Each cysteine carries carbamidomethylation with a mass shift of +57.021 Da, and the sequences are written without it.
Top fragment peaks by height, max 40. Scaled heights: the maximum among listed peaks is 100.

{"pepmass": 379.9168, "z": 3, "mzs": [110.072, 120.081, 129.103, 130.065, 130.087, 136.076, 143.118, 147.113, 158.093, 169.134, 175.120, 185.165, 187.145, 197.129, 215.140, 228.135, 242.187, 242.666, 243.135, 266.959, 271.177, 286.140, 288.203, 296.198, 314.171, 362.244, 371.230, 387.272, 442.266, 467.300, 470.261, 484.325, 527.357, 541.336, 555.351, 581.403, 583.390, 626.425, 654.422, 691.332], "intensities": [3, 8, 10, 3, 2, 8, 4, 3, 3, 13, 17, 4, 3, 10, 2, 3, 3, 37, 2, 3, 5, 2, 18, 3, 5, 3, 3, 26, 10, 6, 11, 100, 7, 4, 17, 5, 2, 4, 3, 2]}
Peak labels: [(158.093, "y1-NH3"), (169.134, "internal VP-CO"), (175.120, "y1"), (197.129, "internal VP"), (215.140, "internal EL-CO"), (242.187, "b2"), (242.666, "y4 2+"), (243.135, "internal EL"), (271.177, "y2-NH3"), (288.203, "y2"), (296.198, "internal VPV"), (314.171, "internal ELA"), (371.230, "b3"), (387.272, "y3"), (442.266, "internal KELA"), (467.300, "y4-NH3"), (484.325, "y4"), (527.357, "a5"), (555.351, "b5"), (583.390, "y5"), (626.425, "a6"), (654.422, "b6")]
Leading candidate: LKELAVPVIR - 0.98
Precursor error: +0.4 ppm
Neutral mass: 1136.729 Da
Stretches of unproven order: L1-K2, L4-A5

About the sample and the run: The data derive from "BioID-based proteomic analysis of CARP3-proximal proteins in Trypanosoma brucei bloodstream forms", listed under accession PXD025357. The sample was sourced from Trypanosoma brucei. Sample details: material: cells; time: bloodstream form. The peptides result from digestion with trypsin. Which instrument? Q Exactive. Fragment m/z values are singly charged equivalents where a charge could be assigned, and as recorded otherwise.